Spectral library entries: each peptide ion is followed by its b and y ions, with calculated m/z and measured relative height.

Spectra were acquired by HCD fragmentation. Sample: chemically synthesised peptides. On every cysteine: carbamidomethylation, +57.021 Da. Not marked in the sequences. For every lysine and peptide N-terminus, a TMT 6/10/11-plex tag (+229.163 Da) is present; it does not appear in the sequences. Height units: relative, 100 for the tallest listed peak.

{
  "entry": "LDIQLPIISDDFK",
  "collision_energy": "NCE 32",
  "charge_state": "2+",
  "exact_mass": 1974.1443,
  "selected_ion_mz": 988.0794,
  "msms": [[343.254, 19, "b1"], [376.276, 19, "y1"], [458.281, 69, "b2"], [523.344, 62, "y2"], [571.365, 31, "b3"], [638.371, 31, "y3"], [699.424, 81, "b4"], [753.398, 6, "y4"], [812.508, 94, "b5"], [840.430, 25, "y5"], [953.514, 19, "y6"], [1022.645, 12, "b7"], [1135.729, 12, "b8"], [1163.651, 100, "y8"], [1276.735, 19, "y9"], [1337.788, 12, "b10"], [1404.794, 12, "y10"], [1452.815, 19, "b11"], [1517.878, 12, "y11"], [1632.905, 6, "y12"]]
}

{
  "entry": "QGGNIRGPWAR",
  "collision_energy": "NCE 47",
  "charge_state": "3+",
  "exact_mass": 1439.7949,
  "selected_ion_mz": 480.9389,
  "msms": [[175.119, 100, "y1"], [246.156, 13, "y2"], [265.148, 3, "y4++"], [358.229, 24, "b1"], [371.709, 3, "y6++"], [415.250, 21, "b2"], [428.251, 24, "y7++"], [432.235, 13, "y3"], [456.764, 14, "b7++"], [472.272, 31, "b3"], [505.291, 3, "b8++"], [529.288, 16, "y4"], [542.294, 6, "y10++"], [586.315, 99, "b4"], [598.330, 5, "b9++"], [699.399, 10, "b5"], [1083.581, 3, "y10"]]
}

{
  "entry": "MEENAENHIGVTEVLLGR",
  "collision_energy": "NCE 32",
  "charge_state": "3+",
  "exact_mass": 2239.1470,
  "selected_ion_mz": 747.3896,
  "msms": [[175.119, 6, "y1"], [232.140, 4, "y2"], [345.224, 3, "y3"], [361.211, 2, "b1"], [458.309, 3, "y4"], [490.253, 3, "b2"], [557.377, 8, "y5"], [592.764, 91, "b8++"], [597.354, 10, "y11++"], [619.296, 5, "b3"], [649.306, 25, "b9++"], [654.375, 6, "y12++"], [677.817, 18, "b10++"], [686.420, 6, "y6"], [727.351, 9, "b11++"], [733.339, 9, "b4"], [777.875, 1, "b12++"], [787.467, 20, "y7"], [804.376, 13, "b5"], [842.396, 5, "b13++"], [886.536, 9, "y8"], [891.930, 3, "b14++"], [933.419, 20, "b6"], [940.479, 1, "y17++"], [943.557, 100, "y9"], [948.472, 2, "b15++"], [1033.525, 1, "b17++"], [1047.461, 38, "b7"], [1056.641, 28, "y10"], [1184.520, 2, "b8"], [1193.700, 2, "y11"], [1307.743, 1, "y12"]]
}

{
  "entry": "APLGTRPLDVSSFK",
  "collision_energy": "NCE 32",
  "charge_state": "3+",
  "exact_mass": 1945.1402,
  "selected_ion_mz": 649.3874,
  "msms": [[301.207, 43, "b1"], [376.276, 8, "y1"], [413.261, 33, "b6++"], [511.344, 5, "b3"], [518.329, 3, "b8++"], [523.344, 6, "y2"], [561.324, 4, "y8++"], [568.366, 3, "b4"], [575.843, 100, "b9++"], [610.376, 9, "y3"], [625.377, 7, "b10++"], [639.374, 5, "y9++"], [668.893, 3, "b11++"], [669.413, 4, "b5"], [689.898, 1, "y10++"], [697.408, 19, "y4"], [712.409, 2, "b12++"], [718.409, 3, "y11++"], [774.951, 3, "y12++"], [785.943, 3, "b13++"], [796.477, 52, "y5"], [823.477, 94, "y13++"], [825.514, 1, "b6"], [911.504, 8, "y6"], [1024.588, 1, "y7"], [1121.640, 20, "y8"], [1150.678, 2, "b9"]]
}

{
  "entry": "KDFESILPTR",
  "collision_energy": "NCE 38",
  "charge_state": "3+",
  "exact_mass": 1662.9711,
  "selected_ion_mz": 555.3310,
  "msms": [[175.119, 48, "y1"], [276.167, 2, "y2"], [294.218, 9, "b1++"], [351.731, 100, "b2++"], [373.219, 20, "y3"], [425.265, 9, "b3++"], [486.303, 12, "y4"], [489.787, 30, "b4++"], [533.303, 74, "b5++"], [587.428, 2, "b1"], [589.845, 56, "b6++"], [599.388, 7, "y5"], [646.387, 36, "b7++"], [686.420, 23, "y6"], [702.455, 2, "b2"], [745.437, 9, "b9++"], [815.462, 8, "y7"], [962.531, 24, "y8"], [978.566, 2, "b4"], [1065.598, 4, "b5"], [1077.557, 6, "y9"], [1178.682, 3, "b6"], [1291.766, 2, "b7"]]
}